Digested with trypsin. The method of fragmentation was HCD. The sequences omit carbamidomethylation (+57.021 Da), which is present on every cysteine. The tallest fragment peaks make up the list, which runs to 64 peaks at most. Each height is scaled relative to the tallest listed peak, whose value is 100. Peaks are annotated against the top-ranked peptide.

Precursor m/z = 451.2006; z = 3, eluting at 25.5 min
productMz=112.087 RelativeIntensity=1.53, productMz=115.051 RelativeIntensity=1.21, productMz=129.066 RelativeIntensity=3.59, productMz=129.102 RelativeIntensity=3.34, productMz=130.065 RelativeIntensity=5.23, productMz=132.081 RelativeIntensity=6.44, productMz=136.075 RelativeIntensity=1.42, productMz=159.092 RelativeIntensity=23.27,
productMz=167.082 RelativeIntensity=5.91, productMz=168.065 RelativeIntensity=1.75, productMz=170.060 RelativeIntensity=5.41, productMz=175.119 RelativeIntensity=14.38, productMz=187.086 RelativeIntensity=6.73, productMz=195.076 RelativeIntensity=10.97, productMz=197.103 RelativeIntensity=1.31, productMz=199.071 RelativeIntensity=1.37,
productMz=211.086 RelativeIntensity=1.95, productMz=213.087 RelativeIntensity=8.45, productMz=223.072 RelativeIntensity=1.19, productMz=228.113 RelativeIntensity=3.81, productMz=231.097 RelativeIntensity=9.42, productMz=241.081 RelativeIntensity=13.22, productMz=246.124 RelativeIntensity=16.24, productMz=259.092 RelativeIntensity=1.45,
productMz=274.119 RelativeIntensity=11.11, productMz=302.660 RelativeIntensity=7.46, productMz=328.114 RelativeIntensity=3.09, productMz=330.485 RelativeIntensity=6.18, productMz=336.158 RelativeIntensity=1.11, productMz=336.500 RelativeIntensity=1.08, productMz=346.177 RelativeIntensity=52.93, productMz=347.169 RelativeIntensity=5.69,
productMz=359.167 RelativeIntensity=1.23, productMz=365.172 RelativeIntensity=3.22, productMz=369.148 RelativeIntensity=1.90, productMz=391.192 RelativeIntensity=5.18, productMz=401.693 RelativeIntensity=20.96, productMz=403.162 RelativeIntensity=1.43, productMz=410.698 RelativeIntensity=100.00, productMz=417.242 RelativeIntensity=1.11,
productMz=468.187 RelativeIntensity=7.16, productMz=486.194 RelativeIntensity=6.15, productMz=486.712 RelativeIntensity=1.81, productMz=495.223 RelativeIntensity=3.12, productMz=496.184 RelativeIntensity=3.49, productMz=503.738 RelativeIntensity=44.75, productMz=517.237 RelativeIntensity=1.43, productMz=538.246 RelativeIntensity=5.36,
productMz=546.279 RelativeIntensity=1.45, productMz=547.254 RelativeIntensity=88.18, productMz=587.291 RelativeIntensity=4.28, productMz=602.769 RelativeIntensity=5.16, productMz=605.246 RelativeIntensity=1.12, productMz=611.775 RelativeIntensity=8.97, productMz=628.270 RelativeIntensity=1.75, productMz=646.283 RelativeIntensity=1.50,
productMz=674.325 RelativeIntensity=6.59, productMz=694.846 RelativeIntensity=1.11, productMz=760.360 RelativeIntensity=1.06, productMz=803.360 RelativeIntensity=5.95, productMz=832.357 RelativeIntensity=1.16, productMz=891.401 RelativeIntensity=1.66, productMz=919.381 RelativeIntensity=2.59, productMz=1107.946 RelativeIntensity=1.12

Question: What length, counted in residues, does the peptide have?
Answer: The peptide has 11 residues.

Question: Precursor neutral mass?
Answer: The expression (m/z − 1.00728) × 3 evaluates to 1350.580 Da.

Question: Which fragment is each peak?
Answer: y1+ +R = 175.119; y3+ +SE = 391.192; y5++ +GR = 302.660; y6++ +S = 346.177; y7++ +E = 410.698; y8++ +W = 503.738; y8+++ = 336.158; y9++ +S = 547.254; y9+++ = 365.172; y10++ +E = 611.775; b2+ +EE = 259.092; y5-NH3+ = 587.291; y6-NH3+ = 674.325; y7-NH3+ = 803.360; y7-H2O++ = 401.693; y8-NH3++ = 495.223; y9-H2O++ = 538.246; y10-H2O++ = 602.769; b2-H2O+ = 241.081; b3-H2O+ = 328.114; a2+ = 231.097; internal SW-CO = 246.124; internal SW = 274.119; internal ESW = 403.162; imm(R-NH3) = 112.087; imm(W) = 159.092

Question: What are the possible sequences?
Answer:
  EESWESGRSER (confidence 99%)